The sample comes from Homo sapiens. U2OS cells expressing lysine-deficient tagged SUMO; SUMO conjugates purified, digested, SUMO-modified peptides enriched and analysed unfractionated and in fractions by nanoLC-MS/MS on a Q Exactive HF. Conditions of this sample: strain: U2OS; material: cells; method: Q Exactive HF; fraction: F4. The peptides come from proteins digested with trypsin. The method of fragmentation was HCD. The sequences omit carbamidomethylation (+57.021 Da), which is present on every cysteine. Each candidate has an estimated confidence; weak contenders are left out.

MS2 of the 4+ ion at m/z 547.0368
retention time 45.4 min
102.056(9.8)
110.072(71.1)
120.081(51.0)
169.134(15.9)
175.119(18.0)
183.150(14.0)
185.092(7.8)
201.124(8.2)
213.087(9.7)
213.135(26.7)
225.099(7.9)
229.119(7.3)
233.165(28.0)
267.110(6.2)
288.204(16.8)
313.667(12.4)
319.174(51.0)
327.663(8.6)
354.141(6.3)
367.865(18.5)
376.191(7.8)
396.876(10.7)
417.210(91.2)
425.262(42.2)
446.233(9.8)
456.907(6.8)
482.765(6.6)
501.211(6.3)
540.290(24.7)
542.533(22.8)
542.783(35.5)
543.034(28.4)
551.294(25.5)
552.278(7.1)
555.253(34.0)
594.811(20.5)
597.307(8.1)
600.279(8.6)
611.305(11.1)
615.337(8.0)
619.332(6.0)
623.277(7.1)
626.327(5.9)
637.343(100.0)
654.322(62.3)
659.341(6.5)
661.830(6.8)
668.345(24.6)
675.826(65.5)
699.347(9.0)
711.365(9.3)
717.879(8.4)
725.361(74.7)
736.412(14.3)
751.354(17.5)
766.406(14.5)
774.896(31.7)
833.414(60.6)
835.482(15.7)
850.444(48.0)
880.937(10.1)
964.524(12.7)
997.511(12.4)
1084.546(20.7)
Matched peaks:
* 175.119 = y1+ +R
* 288.204 = y2+ +L
* 425.262 = y3+ +H
* 213.135 = y3++
* 540.290 = y4+ +D
* 637.343 = y5+ +P
* 319.174 = y5++
* 736.412 = y6+ +V
* 835.482 = y7+ +V
* 964.524 = y8+ +E
* 482.765 = y8++
* 551.294 = y9++ +H
* 367.865 = y9+++
* 594.811 = y10++ +S
* 396.876 = y10+++
* 668.345 = y11++ +F
* 717.879 = y12++ +V
* 766.406 = y13++ +P
* 615.337 = y16+++ +GRV
* 213.087 = b2+ +[Gln->pyro-Glu]-QT
* 555.253 = b5+ +EGR
* 654.322 = b6+ +V
* 327.663 = b6++
* 376.191 = b7++ +P
* 850.444 = b8+ +V
* 997.511 = b9+ +F
* 1084.546 = b10+ +S
* 611.305 = b11++ +H
* 675.826 = b12++ +E
* 725.361 = b13++ +V
* 774.896 = b14++ +V
* 880.937 = b16++ +PD
* 619.332 = y5-H2O+
* 659.341 = y11-H2O++
* 833.414 = b8-NH3+
* 417.210 = b8-NH3++
* 185.092 = a2+
* 626.327 = a6+
* 542.533 = precursor-H2O++++
* 201.124 = int(EV-CO)
* 225.099 = int(SH)
* 229.119 = int(EV)
* 267.110 = int(HE)
* 354.141 = int(SHE)
* 501.211 = int(FSHE)
* 102.056 = E immonium
* 110.072 = H immonium
* 120.081 = F immonium
* 542.783 = precursor-H2O++++ isotope
* 543.034 = precursor-H2O++++ 2nd isotope
Proposed peptide: [Gln->pyro-Glu]-QTEGRVPVFSHEVVPDHLR
Probability: 0.99
Calculated mass: 2184.1076 Da; Precursor error: +4.8 ppm; Matched intensity: 89%; Protein match: Mediator of RNA polymerase II transcription subunit 8 (MED8, Q96G25); Position in protein: 92-110; Taxon: Homo sapiens; Neutral mass: 2184.118 Da; Stretches of unproven order: Q1-T2, G4-R5